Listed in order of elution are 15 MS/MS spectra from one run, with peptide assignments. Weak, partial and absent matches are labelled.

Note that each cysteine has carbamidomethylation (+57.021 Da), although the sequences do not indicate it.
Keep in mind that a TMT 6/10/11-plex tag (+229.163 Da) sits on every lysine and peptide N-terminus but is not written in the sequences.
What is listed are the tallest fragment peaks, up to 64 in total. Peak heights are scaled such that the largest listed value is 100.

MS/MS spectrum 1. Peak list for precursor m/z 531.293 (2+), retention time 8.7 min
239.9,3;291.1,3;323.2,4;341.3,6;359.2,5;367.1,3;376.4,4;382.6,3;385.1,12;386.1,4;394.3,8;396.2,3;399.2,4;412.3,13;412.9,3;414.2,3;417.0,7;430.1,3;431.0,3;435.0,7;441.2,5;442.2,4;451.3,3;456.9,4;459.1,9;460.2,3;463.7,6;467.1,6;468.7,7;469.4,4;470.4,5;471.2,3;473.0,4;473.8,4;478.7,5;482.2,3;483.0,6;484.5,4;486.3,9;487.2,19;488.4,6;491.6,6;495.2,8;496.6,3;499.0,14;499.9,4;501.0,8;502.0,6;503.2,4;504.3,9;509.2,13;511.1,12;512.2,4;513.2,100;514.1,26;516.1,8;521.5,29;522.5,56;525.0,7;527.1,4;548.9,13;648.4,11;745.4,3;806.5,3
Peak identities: -
Possible identities: unknown

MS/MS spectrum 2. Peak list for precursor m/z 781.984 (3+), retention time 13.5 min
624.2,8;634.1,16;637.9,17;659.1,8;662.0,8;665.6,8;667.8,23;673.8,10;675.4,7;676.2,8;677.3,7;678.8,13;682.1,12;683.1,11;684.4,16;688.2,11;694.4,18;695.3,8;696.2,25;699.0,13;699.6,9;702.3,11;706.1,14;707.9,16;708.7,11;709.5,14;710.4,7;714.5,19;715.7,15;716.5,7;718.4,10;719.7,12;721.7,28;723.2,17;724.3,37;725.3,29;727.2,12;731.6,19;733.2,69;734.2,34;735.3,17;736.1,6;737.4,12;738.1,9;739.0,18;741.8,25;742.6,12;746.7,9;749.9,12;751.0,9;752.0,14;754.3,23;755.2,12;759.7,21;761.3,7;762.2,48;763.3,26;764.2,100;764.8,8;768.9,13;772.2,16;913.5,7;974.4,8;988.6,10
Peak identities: -
Possible identities: unidentified

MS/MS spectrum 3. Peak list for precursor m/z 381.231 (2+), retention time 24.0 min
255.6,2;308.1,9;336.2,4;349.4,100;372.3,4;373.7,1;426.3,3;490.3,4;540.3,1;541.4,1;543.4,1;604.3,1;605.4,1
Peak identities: -
Possible identities: no confident match

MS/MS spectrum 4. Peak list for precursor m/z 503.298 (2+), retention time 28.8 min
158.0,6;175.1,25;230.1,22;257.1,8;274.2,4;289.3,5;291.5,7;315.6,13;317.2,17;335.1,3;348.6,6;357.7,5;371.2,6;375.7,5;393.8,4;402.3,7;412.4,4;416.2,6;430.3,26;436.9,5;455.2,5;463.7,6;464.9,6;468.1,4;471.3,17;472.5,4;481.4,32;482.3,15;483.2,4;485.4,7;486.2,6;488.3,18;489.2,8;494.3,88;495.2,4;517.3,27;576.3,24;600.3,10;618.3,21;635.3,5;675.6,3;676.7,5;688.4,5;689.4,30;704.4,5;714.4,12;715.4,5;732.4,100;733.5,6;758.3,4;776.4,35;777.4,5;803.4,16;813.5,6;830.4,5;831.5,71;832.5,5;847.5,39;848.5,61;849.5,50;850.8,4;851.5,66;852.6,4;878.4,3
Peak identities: 175.1 y1, 274.2 y2, 576.3 y5, 689.4 y6, 317.2 b1, 430.3 b2, 517.3 b3, 618.3 b4, 732.4 b5, 831.5 b6, 257.1 y2-NH3, 371.2 y3-NH3, 471.3 y4-H2O, 412.4 b2-H2O, 600.3 b4-H2O, 714.4 b5-H2O, 813.5 b6-H2O, 402.3 a2, 704.4 a5, 803.4 a6, 494.3 precursor-H2O(2+), 472.5 y4-H2O iso1, 733.5 b5 iso1, 832.5 b6 iso1
Possible identities:
1) SISTNVR (high)
Elemental formula: C39[13C]4H77N12[15N]O14
Monoisotopic mass: 1004.5817 Da
From protein: Armadillo-like helical domain-containing protein 3 (ARMH3, Q5T2E6)
Protein positions: 662-668
Stretches of unproven order: none

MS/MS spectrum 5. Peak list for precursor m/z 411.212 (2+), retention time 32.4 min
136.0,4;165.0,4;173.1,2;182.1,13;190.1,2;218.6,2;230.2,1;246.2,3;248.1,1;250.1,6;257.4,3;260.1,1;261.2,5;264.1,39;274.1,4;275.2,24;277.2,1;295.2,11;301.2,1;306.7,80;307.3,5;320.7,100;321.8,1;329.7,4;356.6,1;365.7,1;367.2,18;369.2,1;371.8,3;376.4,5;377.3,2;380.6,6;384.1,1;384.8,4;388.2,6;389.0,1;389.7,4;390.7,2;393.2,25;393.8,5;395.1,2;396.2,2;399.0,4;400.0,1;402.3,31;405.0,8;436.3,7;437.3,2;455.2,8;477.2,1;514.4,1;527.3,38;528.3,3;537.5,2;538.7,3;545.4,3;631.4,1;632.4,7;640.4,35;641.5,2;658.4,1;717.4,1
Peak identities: -
Possible identities: no confident match

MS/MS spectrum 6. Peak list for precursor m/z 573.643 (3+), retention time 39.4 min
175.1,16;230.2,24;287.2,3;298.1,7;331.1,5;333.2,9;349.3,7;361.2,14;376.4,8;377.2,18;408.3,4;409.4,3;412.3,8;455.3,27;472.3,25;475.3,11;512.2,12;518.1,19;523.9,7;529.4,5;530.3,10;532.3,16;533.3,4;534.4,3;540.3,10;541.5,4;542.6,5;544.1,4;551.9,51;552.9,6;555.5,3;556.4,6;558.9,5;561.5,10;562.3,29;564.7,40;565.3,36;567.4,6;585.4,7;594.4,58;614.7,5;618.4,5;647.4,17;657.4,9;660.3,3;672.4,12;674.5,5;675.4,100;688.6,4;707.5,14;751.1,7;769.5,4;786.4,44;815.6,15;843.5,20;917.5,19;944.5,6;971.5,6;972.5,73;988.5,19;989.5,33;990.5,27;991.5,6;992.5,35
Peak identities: 532.3 y5, 660.3 y6, 688.6 y10(2+), 530.3 b5(2+), 594.4 b6(2+), 707.5 b8(2+), 751.1 b9(2+), 533.3 y5 iso1
Possible identities:
1) NM[+15.9949]PNKQPESSL (high)
Elemental formula: C67[13C]8H125N17[15N]2O24S
Monoisotopic mass: 1717.9075 Da
From protein: Proton-coupled zinc antiporter SLC30A1 (SLC30A1, Q9Y6M5)
Protein positions: 497-507
Stretches of unproven order: M2-K5, P7-E8, S10-L11

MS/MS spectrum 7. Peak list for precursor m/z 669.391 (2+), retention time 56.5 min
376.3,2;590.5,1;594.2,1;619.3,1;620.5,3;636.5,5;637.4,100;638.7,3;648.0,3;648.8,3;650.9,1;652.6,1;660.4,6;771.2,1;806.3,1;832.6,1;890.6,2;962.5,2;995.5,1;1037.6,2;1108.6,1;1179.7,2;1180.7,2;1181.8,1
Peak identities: 376.3 y1, 590.5 y3, 962.5 b6, 660.4 precursor-H2O(2+)
Possible identities:
1) M[+15.9949]ELETIK (moderate)

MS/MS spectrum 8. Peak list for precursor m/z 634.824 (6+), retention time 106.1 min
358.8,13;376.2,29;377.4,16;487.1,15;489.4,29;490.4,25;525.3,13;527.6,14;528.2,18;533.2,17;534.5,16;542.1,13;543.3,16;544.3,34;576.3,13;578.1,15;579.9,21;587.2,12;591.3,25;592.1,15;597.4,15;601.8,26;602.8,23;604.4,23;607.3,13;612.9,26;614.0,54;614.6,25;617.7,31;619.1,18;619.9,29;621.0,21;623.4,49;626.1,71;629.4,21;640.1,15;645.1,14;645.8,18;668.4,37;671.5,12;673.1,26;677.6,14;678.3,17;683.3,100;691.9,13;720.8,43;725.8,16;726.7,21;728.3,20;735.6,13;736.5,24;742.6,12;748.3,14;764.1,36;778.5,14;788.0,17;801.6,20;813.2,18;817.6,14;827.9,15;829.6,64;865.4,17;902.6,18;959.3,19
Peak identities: -
Possible identities: no peptide assigned

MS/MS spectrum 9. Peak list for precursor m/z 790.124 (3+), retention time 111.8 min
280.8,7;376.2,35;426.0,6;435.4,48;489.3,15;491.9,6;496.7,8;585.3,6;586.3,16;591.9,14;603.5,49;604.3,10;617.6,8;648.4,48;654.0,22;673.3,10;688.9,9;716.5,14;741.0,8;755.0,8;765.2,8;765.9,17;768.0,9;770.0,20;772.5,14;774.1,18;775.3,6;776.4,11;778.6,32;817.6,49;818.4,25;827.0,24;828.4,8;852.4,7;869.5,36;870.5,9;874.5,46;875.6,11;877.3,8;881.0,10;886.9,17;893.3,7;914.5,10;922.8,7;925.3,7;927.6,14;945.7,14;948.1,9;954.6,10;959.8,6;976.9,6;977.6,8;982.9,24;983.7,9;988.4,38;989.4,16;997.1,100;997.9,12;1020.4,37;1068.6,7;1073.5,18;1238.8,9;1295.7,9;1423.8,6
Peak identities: -
Possible identities: unassigned

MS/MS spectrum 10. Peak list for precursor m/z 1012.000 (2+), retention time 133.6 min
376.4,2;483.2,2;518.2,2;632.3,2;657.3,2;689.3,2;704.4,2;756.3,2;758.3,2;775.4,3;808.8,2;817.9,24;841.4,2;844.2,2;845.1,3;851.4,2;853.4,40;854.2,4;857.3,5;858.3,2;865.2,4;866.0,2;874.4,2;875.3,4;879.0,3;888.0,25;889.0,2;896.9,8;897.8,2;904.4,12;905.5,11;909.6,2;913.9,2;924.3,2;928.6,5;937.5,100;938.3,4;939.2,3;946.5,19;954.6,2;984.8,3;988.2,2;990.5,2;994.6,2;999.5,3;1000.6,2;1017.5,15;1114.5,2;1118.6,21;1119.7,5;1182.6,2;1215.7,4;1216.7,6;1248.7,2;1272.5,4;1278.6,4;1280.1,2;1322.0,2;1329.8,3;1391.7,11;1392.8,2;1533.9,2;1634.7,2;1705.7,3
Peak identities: -
Possible identities: no reliable match

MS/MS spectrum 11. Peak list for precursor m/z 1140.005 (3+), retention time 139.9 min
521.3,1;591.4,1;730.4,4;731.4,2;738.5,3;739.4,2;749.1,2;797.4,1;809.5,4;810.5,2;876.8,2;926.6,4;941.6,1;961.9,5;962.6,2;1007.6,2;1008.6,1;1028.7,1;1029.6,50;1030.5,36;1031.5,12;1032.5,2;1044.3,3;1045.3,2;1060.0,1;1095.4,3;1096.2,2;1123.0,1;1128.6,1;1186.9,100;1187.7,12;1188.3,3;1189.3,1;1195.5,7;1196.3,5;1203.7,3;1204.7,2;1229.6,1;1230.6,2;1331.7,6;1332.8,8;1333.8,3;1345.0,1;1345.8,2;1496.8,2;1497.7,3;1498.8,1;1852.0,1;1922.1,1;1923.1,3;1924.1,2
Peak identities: 730.4 y4, 1029.6 y7, 1128.6 y8, 749.1 y12(2+), 1044.3 y18(2+), 738.5 b6, 809.5 b7, 1007.6 b9, 1203.7 b11, 1331.7 b12, 876.8 b16(2+), 961.9 b18(2+), 1095.4 b21(2+), 731.4 y4 iso1, 739.4 b6 iso1, 810.5 b7 iso1, 1008.6 b9 iso1, 1030.5 y7 iso1, 1204.7 b11 iso1
Possible identities:
1) APAVAVAPTPVQPPIIVAPVATVPAMPQEK (high)
Elemental formula: C153[13C]8H267N35[15N]2O41S
Monoisotopic mass: 3416.9875 Da
From protein: Ribosome-binding protein 1 (RRBP1, Q9P2E9)
Protein positions: 102-131
Stretches of unproven order: A1-V6, P8-T9, P10-V11, P13-I16, V17-A18, P19-A21, P24-M26, P27-K30

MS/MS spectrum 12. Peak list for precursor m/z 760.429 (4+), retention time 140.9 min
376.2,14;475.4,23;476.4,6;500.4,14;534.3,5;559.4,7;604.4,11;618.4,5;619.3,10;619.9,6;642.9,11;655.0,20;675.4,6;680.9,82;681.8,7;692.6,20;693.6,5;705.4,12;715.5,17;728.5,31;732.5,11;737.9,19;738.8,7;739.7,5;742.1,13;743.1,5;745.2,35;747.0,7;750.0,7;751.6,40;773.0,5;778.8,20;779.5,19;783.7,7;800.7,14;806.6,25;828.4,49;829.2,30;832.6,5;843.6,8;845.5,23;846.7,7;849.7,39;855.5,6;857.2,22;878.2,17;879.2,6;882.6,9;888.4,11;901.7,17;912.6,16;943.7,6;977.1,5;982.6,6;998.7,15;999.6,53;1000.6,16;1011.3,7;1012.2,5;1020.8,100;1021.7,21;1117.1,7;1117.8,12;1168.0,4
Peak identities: -
Possible identities: no peptide assigned

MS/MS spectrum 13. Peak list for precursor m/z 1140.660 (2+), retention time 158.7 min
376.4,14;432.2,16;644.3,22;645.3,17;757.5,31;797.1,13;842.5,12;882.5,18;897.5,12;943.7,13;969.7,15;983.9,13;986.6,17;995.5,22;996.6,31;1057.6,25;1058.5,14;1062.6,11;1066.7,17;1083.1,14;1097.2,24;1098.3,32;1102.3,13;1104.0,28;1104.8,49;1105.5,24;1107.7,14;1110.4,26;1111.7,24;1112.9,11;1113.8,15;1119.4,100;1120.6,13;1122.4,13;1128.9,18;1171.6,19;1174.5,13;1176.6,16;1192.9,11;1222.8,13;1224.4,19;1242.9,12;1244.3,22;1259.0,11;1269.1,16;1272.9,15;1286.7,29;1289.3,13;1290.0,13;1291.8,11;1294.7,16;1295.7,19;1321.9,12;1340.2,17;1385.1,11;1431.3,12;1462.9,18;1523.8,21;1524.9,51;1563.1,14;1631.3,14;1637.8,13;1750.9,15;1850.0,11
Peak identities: 376.4 y1, 882.5 y5, 995.5 y6, 1294.7 y9, 1523.8 y12, 432.2 b2, 644.3 b4, 757.5 b5, 986.6 b8, 1057.6 b9, 897.5 b7-H2O, 1058.5 b9 iso1
Possible identities:
1) SDVLLGTAALDIYETLK (high)
Elemental formula: C98[13C]8H176N20[15N]2O32
Monoisotopic mass: 2279.3030 Da
From protein: E3 ubiquitin-protein ligase Itchy homolog (ITCH, Q96J02)
Protein positions: 91-107
Stretches of unproven order: S1-D2, V3-L4, G6-A8, L10-D11, Y13-L16

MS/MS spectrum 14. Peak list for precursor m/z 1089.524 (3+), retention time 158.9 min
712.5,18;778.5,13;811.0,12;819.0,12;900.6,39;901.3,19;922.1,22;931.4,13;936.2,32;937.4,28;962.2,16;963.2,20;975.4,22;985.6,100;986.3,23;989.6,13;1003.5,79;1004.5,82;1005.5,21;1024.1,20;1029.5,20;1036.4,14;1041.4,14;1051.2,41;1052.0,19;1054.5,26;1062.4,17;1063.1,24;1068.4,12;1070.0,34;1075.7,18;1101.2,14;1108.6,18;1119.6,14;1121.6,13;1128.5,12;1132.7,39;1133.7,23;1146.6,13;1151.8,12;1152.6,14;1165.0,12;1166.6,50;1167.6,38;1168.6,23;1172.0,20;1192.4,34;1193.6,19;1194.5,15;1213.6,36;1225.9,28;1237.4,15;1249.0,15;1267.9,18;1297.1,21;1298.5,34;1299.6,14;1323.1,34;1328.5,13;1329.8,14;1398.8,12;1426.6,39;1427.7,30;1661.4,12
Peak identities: 1003.5 y8, 1166.6 y9, 1192.4 b9, 1426.6 b11, 819.0 b13(2+), 900.6 b14(2+), 936.2 b15(2+), 985.6 b16(2+), 1051.2 b17(2+), 1132.7 b18(2+), 1167.6 y9 iso1, 1193.6 b9 iso1, 1427.7 b11 iso1
Possible identities:
1) NEAETTSMVSM[+15.9949]PLYAVMYPVFNELER (low)
2) NEAETTSM[+15.9949]VSMPLYAVMYPVFNELER (very low)
The doubt is over which residue is modified.

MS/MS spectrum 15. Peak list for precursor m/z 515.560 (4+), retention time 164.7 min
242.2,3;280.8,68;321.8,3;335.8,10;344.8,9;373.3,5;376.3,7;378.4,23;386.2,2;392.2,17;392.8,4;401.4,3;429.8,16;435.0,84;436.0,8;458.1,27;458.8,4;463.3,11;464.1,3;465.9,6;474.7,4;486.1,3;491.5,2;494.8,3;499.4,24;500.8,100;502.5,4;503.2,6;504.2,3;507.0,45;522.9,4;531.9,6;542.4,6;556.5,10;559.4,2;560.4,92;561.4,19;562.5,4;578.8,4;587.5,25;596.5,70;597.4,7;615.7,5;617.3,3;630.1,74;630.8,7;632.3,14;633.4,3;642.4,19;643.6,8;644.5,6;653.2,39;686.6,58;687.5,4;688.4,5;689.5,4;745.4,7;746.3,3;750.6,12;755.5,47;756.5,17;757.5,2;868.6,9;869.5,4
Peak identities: 376.3 y1, 463.3 y2, 560.4 y3, 280.8 y3(2+), 688.4 y4, 344.8 y4(2+), 531.9 y7(2+), 596.5 y8(2+), 653.2 y9(2+), 642.4 b4, 755.5 b5, 378.4 b5(2+), 868.6 b6, 435.0 b6(2+), 499.4 b7(2+), 556.5 b8(2+), 630.1 b9(2+), 686.6 b10(2+), 750.6 b11(2+), 542.4 y3-H2O, 587.5 y8-H2O(2+), 561.4 y3 iso1, 643.6 b4 iso1, 756.5 b5 iso1, 869.5 b6 iso1
Possible identities:
1) LIDALIENFLQPSK (very high)
Elemental formula: C90[13C]8H161N19[15N]2O26
Monoisotopic mass: 2058.2131 Da
From protein: Glucose 1,6-bisphosphate synthase (PGM2L1, Q6PCE3)
Protein positions: 601-614
Stretches of unproven order: L1-A4

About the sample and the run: The sample was obtained from Homo sapiens. Sample details: fraction: 17. Proteolytic enzyme: trypsin. The measurements used Orbitrap Fusion Lumos as the mass spectrometer and CID for fragmentation. Fragment tolerance: 0.5 m/z.